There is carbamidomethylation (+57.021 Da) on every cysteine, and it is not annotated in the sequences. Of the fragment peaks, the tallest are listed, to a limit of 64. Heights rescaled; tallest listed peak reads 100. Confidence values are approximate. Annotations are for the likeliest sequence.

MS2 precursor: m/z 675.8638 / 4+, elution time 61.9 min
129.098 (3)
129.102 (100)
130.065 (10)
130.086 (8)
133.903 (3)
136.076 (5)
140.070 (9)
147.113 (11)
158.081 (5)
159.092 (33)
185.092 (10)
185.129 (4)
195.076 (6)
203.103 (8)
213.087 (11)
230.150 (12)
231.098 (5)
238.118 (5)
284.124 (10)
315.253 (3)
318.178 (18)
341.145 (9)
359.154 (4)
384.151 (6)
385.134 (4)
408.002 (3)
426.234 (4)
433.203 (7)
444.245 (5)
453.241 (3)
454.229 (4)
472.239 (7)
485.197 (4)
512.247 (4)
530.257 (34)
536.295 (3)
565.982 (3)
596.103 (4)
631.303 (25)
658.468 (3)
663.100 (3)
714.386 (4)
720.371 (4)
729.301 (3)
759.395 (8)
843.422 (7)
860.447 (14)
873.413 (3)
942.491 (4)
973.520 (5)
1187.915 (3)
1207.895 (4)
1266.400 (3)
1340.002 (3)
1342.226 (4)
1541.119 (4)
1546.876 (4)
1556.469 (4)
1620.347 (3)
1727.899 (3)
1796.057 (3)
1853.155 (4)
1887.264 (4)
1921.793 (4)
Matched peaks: y1-H2O (129.102), y1-NH3 (130.086), y1 (147.113), imm. W (159.092), a2 (203.103), b2-H2O (213.087), int TK (230.150), b2 (231.098), b3-H2O (284.124), y3 (318.178), b4-H2O (341.145), b4 (359.154), int PDGN (384.151), y4 (433.203), a5 (444.245), b5-H2O (454.229), b5 (472.239), y5-H2O (512.247), y5 (530.257), y6 (631.303), y7 (759.395), y8-NH3 (843.422), y8 (860.447), y9 (973.520), b16 (1727.899)
Candidates, best first: {"ETAGLKVGVSSRINEWLTKTPDGNK": "90%"}
PTMs: none
Calculated mass: 2699.4242 Da
Precursor error: +0.7 ppm
Bonds covered: 11 of 24
Source protein: Caldesmon (CALD1, Q05682)
Location: 734-758
Organism: Homo sapiens

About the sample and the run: Taxonomy: Homo sapiens. Experimental condition: clinical group: histologically normal; time: adult; material: rectum; extract: basic reversed-phase peptide fractionation; method: basic reversed-phase fractionation, LTQ Orbitrap Elite; fraction: 01. Protease for the digest: trypsin. Frag. method: HCD.